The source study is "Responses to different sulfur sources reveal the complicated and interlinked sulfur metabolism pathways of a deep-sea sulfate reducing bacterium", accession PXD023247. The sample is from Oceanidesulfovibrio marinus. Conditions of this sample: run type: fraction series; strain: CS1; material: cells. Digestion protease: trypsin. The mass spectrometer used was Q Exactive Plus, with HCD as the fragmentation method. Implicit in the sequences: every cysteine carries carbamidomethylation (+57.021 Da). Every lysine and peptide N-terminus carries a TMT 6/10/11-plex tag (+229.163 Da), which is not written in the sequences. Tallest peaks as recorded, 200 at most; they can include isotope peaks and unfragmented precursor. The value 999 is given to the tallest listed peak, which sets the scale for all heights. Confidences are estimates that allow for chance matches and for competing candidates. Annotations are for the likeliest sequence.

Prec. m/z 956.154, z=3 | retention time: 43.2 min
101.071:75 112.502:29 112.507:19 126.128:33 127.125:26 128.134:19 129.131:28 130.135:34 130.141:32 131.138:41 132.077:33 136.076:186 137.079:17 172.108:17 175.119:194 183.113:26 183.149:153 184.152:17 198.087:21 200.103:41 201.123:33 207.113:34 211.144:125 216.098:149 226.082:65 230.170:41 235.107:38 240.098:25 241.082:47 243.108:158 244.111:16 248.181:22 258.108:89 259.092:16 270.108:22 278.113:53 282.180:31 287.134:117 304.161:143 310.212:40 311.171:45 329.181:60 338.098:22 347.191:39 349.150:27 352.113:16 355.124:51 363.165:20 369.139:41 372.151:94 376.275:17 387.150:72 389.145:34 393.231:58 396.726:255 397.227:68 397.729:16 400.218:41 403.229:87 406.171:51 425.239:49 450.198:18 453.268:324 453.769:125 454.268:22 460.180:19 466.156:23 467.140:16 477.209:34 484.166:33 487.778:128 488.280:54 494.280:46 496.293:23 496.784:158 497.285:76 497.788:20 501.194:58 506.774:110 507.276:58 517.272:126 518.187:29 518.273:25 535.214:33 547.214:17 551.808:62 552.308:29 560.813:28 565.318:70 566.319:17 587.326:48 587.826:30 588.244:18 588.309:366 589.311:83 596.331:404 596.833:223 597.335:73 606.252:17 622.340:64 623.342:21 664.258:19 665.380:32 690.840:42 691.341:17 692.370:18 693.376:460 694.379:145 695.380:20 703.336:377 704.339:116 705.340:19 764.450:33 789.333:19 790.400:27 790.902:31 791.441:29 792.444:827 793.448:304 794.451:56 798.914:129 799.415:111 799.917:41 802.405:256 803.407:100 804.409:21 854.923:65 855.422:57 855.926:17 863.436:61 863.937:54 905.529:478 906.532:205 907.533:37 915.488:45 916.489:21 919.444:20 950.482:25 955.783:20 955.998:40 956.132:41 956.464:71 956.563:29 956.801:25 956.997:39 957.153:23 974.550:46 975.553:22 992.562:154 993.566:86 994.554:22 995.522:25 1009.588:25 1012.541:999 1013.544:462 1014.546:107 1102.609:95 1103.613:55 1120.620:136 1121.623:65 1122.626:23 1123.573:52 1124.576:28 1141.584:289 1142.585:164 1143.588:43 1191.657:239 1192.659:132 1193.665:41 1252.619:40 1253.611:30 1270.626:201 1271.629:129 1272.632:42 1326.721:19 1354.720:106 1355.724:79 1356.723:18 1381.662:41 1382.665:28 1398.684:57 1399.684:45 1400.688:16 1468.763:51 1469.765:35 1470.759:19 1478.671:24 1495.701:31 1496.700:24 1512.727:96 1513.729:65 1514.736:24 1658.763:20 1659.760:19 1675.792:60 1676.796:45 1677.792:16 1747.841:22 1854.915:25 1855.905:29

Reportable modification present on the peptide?
No modification to report.

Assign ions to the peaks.
m/z 175.119: y1
m/z 304.161: y2
m/z 403.229: y3
m/z 517.272: y4
m/z 588.309: y5
m/z 703.336: y6
m/z 802.405: y7
m/z 915.488: y8
m/z 1012.541: y9
m/z 506.774: y9^2
m/z 1141.584: y10
m/z 1270.626: y11
m/z 1398.684: y12
m/z 1512.727: y13
m/z 1675.792: y14
m/z 393.231: b1
m/z 494.280: b2
m/z 565.318: b3
m/z 622.340: b4
m/z 693.376: b5
m/z 792.444: b6
m/z 905.529: b7
m/z 992.562: b8
m/z 1120.620: b9
m/z 1191.657: b10
m/z 1354.720: b11
m/z 1468.763: b12
m/z 1854.915: b15
m/z 287.134: y2-NH3
m/z 995.522: y9-NH3
m/z 1123.573: y10-H2O
m/z 1252.619: y11-H2O
m/z 1381.662: y12-NH3
m/z 690.840: y12-H2O^2
m/z 1495.701: y13-NH3
m/z 1658.763: y14-NH3
m/z 974.550: b8-H2O
m/z 1102.609: b9-H2O
m/z 665.380: a5
m/z 764.450: a6
m/z 1326.721: a11
m/z 950.482: precursor-NH3^3
m/z 172.108: QA-CO internal
m/z 183.113: LS-H2O internal
m/z 183.149: PI-CO internal
m/z 198.087: SQ-H2O internal
m/z 200.103: QA internal
m/z 201.123: LS internal
m/z 207.113: AY-CO internal
m/z 211.144: PI internal
m/z 216.098: SQ internal
m/z 235.107: AY internal
m/z 240.098: QE-H2O internal
m/z 241.082: EE-H2O internal
m/z 243.108: NQ internal
m/z 258.108: QE internal
m/z 259.092: EE internal
m/z 278.113: YN internal
m/z 310.212: PIV internal
m/z 311.171: LSQ-H2O internal
m/z 329.181: LSQ internal
m/z 349.150: AYN internal
m/z 363.165: QAY internal
m/z 369.139: QEE-H2O internal
m/z 372.151: NQE internal
m/z 387.150: QEE internal
m/z 400.218: LSQA internal
m/z 406.171: YNQ internal
m/z 425.239: PIVD internal
m/z 450.198: SQAY internal
m/z 477.209: QAYN internal
m/z 501.194: NQEE internal
m/z 535.214: YNQE internal
m/z 101.071: Q immonium
m/z 136.076: Y immonium
m/z 230.170: cleaved tag
m/z 126.128: tag reporter
m/z 127.125: tag reporter
m/z 128.134: tag reporter
m/z 129.131: tag reporter
m/z 130.135: tag reporter
m/z 130.141: tag reporter
m/z 131.138: tag reporter
m/z 137.079: Y immonium iso1
m/z 184.152: PI-CO internal iso1
m/z 244.111: NQ internal iso1
m/z 507.276: y9^2 iso1
m/z 518.273: y4 iso1
m/z 566.319: b3 iso1
m/z 589.311: y5 iso1
m/z 623.342: b4 iso1
m/z 691.341: y12-H2O^2 iso1
m/z 694.379: b5 iso1
m/z 695.380: b5 iso2
m/z 704.339: y6 iso1
m/z 705.340: y6 iso2
m/z 793.448: b6 iso1
m/z 794.451: b6 iso2
m/z 803.407: y7 iso1
m/z 804.409: y7 iso2
m/z 906.532: b7 iso1
m/z 907.533: b7 iso2
m/z 916.489: y8 iso1
m/z 975.553: b8-H2O iso1
m/z 993.566: b8 iso1
m/z 1013.544: y9 iso1
m/z 1014.546: y9 iso2
m/z 1103.613: b9-H2O iso1
m/z 1121.623: b9 iso1
m/z 1122.626: b9 iso2
m/z 1124.576: y10-H2O iso1
m/z 1142.585: y10 iso1
m/z 1143.588: y10 iso2
m/z 1192.659: b10 iso1
m/z 1193.665: b10 iso2
m/z 1253.611: y11-H2O iso1
m/z 1271.629: y11 iso1
m/z 1272.632: y11 iso2
m/z 1355.724: b11 iso1
m/z 1356.723: b11 iso2
m/z 1382.665: y12-NH3 iso1
m/z 1399.684: y12 iso1
m/z 1400.688: y12 iso2
m/z 1469.765: b12 iso1
m/z 1470.759: b12 iso2
m/z 1496.700: y13-NH3 iso1
m/z 1513.729: y13 iso1
m/z 1514.736: y13 iso2
m/z 1659.760: y14-NH3 iso1
m/z 1676.796: y14 iso1
m/z 1677.792: y14 iso2
m/z 1855.905: b15 iso1

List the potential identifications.
YTAGAVLSQAYNQEEPIVDANVER
Certainty: 0.99

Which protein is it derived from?
Adenine DNA glycosylase (mutY, A0ABX6NHL4), residues 120 to 143.

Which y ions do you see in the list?
y1, y2, y3, y4, y5, y6, y7, y8, y9, y10, y11, y12, y13 and y14.

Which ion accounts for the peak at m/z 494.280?
The m/z 494.280 peak is b2, meaning the first 2 residues (YT), charge 1+.